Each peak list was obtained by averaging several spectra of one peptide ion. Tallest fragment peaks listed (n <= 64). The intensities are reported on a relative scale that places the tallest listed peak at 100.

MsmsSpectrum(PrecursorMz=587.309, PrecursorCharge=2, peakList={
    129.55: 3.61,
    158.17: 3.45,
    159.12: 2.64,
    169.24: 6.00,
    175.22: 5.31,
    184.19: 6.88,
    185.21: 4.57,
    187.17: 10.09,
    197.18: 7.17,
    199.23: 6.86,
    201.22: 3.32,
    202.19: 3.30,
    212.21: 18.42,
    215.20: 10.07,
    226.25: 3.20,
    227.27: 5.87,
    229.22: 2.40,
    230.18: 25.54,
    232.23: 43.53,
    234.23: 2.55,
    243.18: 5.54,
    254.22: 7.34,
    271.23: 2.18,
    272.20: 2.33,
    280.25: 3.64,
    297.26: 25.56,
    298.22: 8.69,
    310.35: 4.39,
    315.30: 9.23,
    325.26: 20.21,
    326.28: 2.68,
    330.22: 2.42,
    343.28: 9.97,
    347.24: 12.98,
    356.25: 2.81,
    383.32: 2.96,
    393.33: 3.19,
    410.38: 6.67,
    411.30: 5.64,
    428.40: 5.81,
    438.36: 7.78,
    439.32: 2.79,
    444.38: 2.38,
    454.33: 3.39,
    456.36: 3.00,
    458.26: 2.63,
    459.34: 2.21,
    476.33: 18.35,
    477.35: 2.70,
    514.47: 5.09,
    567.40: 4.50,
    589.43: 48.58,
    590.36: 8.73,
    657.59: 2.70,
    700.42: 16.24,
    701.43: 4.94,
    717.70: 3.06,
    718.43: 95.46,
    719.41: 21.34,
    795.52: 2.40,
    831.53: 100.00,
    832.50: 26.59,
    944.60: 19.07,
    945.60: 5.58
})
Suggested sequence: AGTLLELEDGR, 99%
Intensity explained: 76%
Cleavages seen: 8 of 10
Ion assignments:
m/z 158.17: y1-NH3
m/z 175.22: y1
m/z 212.21: b3-H2O
m/z 215.20: y2-NH3
m/z 230.18: b3
m/z 232.23: y2
m/z 315.30: a4
m/z 325.26: b4-H2O
m/z 330.22: y3-NH3
m/z 343.28: b4
m/z 347.24: y3
m/z 428.40: a5
m/z 438.36: b5-H2O
m/z 439.32: b5-H2O isotope
m/z 456.36: b5
m/z 458.26: y4-H2O
m/z 476.33: y4
m/z 477.35: y4 isotope
m/z 567.40: b6-H2O
m/z 589.43: y5
m/z 590.36: y5 isotope
m/z 700.42: y6-H2O
m/z 718.43: y6
m/z 719.41: y6 isotope
m/z 831.53: y7
m/z 832.50: y7 isotope
m/z 944.60: y8
m/z 945.60: y8 isotope

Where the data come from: The analysed material came from Zea mays. MS2 fragmentation method: HCD. Expect fragment mass errors of up to 0.5 m/z.